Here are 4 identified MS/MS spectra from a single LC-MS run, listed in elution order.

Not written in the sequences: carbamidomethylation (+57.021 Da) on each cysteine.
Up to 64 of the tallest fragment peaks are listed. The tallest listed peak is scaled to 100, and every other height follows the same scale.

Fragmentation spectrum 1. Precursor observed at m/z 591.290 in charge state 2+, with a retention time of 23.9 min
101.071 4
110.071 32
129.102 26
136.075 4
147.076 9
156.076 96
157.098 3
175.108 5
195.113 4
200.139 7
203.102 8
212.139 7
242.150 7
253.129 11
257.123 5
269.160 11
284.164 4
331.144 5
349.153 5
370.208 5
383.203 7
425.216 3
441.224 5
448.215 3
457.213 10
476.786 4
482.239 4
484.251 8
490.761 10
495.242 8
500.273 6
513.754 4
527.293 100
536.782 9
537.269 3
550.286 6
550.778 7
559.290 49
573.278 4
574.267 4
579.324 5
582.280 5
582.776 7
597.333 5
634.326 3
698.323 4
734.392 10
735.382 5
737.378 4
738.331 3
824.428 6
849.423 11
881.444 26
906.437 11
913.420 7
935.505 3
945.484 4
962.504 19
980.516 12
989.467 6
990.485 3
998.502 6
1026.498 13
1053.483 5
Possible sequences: {"KM[+15.9949]GDHLTNLH": "99%"}
Molecular formula: C49H80N16O16S; Residues whose order the peaks leave open: none
Fragment annotation:
110.071 → Imm-H
156.076 → y1
212.139 → b2-CH4SO
269.160 → y2
383.203 → y3
425.216 → y7++
457.213 → b8++
484.251 → y4
513.754 → b9++
559.290 → p-CH4SO++
579.324 → y5-H2O
582.280 → p-H2O++
582.776 → p-NH3++
597.333 → y5
634.326 → b6-CH4SO
698.323 → b6
734.392 → y6
735.382 → b7-CH4SO
849.423 → y7
906.437 → y8
913.420 → b8
962.504 → b9-CH4SO
998.502 → a9
1026.498 → b9
1053.483 → y9

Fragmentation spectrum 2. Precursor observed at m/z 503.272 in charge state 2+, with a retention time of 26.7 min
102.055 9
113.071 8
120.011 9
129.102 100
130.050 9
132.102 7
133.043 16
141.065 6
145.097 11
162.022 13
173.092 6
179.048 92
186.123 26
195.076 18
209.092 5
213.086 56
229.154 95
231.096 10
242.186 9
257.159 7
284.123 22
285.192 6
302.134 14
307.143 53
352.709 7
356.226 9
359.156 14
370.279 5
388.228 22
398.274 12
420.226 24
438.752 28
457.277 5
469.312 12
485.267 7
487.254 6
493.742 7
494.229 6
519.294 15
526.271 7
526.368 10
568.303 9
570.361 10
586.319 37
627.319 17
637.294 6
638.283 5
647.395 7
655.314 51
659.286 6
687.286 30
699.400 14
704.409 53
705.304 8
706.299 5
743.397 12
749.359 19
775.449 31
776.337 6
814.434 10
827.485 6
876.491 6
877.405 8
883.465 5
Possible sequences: {"[+42.0106]-STAGKVIKC": "99%"}
Molecular formula: C42H76N12O14S; Residues whose order the peaks leave open: none
Fragment annotation:
102.055 → a1
130.050 → b1
133.043 → Imm-C(cam)
145.097 → internal TA-CO
173.092 → internal TA
179.048 → y1
186.123 → internal GK
213.086 → b2-H2O
231.096 → b2
242.186 → internal IK
257.159 → internal AGK
284.123 → b3-H2O
285.192 → internal GKV
302.134 → b3
307.143 → y2
352.709 → y6++
356.226 → internal AGKV
359.156 → b4
388.228 → y7++
398.274 → internal GKVI
420.226 → y3
438.752 → y8++
487.254 → b5
519.294 → y4
568.303 → b6-H2O
586.319 → b6
647.395 → y5
699.400 → b7
704.409 → y6
775.449 → y7
876.491 → y8

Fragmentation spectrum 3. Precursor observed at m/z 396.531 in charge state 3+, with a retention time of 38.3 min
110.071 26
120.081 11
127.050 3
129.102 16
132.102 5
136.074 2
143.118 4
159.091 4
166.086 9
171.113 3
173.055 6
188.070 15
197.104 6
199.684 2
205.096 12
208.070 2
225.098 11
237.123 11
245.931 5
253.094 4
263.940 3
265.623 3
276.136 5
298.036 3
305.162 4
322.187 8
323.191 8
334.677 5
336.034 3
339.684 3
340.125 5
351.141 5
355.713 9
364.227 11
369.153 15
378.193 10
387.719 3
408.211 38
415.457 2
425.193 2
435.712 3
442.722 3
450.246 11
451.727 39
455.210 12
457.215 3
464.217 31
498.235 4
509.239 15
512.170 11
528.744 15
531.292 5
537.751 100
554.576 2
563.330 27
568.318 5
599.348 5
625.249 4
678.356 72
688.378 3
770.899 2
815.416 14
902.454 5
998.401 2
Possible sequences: {"LGDSHDLQRF": "99%"}
Molecular formula: C51H78N16O17; Residues whose order the peaks leave open: none
Fragment annotation:
110.071 → Imm-H
120.081 → Imm-F
143.118 → a2
166.086 → y1
171.113 → b2
173.055 → internal GD
197.104 → internal SH-CO
225.098 → internal SH
253.094 → internal HD
305.162 → y2-NH3
322.187 → y2
339.684 → y5++
340.125 → internal DSH
408.211 → y6++
425.193 → b8-NH3++
442.722 → y7-H2O++
450.246 → y3
451.727 → y7++
509.239 → y8++
528.744 → y9-H2O++
537.751 → y9++
563.330 → y4
678.356 → y5
815.416 → y6
902.454 → y7

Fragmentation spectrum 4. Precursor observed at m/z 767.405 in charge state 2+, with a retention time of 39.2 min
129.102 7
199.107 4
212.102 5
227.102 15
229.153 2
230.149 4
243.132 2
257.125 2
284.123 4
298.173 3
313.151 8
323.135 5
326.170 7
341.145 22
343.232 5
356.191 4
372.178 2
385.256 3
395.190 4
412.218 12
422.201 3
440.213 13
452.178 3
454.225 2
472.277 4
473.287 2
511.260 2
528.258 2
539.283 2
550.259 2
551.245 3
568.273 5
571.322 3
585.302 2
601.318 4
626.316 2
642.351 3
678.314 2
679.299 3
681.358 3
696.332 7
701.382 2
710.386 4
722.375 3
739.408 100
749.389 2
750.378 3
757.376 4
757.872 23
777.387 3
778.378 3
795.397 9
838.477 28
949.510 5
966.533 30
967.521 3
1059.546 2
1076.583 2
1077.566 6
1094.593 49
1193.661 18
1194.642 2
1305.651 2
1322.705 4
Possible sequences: {"GGPEVQQVPAGERPL": "99%"}
Molecular formula: C66H108N20O22; Residues whose order the peaks leave open: G11-E12, P14-L15
Fragment annotation:
199.107 → internal PE-CO
212.102 → b3
227.102 → internal PE
229.153 → y2
257.125 → internal QQ
284.123 → internal GPE
313.151 → a4
323.135 → b4-H2O
326.170 → internal PEV
341.145 → b4
356.191 → internal VQQ
385.256 → y3
412.218 → a5
422.201 → b5-H2O
440.213 → b5
454.225 → internal PEVQ
511.260 → internal PAGER
539.283 → y10-NH3++
550.259 → b6-H2O
551.245 → b6-NH3
568.273 → b6
571.322 → y5
642.351 → y6
678.314 → b7-H2O
679.299 → b7-NH3
681.358 → internal PEVQQV
696.332 → b7
701.382 → y13-H2O++
710.386 → y13++
722.375 → y7-NH3
739.408 → y7
777.387 → b8-H2O
778.378 → b8-NH3
795.397 → b8
838.477 → y8
949.510 → y9-NH3
966.533 → y9
1076.583 → y10-H2O
1077.566 → y10-NH3
1094.593 → y10
1193.661 → y11
1305.651 → b13
1322.705 → y12

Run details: The sample was obtained from Homo sapiens. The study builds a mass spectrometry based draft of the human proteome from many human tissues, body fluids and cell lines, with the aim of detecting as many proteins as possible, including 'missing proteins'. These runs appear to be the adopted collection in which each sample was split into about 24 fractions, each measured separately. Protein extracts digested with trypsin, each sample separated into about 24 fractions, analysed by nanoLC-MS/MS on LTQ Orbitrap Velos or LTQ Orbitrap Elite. Ions fragmented via HCD.